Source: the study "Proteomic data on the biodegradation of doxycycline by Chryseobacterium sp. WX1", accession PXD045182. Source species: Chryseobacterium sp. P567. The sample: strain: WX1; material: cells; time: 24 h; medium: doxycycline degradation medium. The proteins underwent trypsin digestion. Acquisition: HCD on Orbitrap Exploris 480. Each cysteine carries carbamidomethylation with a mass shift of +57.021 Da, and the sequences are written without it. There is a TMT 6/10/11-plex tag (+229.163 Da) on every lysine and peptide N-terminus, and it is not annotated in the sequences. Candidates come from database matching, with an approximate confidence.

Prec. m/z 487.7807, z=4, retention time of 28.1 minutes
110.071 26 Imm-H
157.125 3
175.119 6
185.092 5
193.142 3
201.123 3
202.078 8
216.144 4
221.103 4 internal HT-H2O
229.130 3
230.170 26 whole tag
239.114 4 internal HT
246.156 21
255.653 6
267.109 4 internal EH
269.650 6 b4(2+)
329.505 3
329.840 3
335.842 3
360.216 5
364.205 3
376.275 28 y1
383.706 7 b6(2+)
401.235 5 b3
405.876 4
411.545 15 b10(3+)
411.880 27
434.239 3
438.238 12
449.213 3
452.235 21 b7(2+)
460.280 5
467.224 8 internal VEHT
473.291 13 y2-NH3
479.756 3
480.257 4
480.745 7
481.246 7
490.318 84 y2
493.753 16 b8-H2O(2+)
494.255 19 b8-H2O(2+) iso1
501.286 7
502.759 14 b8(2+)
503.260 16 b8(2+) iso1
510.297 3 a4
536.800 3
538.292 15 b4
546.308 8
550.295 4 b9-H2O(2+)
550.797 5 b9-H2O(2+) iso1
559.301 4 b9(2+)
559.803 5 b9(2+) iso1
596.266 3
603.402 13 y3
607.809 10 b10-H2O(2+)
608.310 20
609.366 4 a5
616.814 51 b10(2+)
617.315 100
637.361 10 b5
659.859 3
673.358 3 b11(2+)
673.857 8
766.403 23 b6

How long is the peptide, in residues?
Residue count: 14.

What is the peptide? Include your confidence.
GGGHVEHTLDLLNK
Estimated confidence: 0.99
Lower-ranked matches: none close